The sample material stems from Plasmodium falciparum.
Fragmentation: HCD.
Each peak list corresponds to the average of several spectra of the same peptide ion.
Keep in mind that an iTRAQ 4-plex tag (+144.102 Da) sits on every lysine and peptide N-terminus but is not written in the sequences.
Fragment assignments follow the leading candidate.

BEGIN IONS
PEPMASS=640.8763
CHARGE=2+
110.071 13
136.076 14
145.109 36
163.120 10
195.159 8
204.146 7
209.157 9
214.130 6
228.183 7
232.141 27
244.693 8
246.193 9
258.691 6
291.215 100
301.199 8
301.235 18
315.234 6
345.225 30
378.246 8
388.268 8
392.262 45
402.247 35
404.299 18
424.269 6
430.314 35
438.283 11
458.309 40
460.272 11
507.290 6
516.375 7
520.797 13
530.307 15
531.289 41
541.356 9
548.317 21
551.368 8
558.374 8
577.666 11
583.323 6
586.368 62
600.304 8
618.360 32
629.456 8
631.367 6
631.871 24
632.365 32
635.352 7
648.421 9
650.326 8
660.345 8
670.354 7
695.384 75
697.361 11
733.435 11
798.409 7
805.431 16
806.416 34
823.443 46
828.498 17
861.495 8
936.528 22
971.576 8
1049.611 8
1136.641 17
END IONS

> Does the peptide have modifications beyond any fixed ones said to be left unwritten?
No, none to report.

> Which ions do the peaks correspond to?
291.215 y1, 548.317 y3, 695.384 y4, 823.443 y5, 936.528 y6, 1049.611 y7, 232.141 b1, 345.225 b2, 458.309 b3, 586.368 b4, 733.435 b5, 861.495 b6, 402.247 y2-18, 530.307 y3-18, 531.289 y3-17, 805.431 y5-18, 806.416 y5-17, 204.146 a1, 430.314 a3, 558.374 a4, 631.871 precursor-18^2, 632.365 precursor-17^2, 145.109 whole tag

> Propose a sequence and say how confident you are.
SLIQFQEK
Probability: 0.99
Alternatives: none

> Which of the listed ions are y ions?
y1, y3, y4, y5, y6 and y7.

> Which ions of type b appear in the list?
b1, b2, b3, b4, b5 and b6.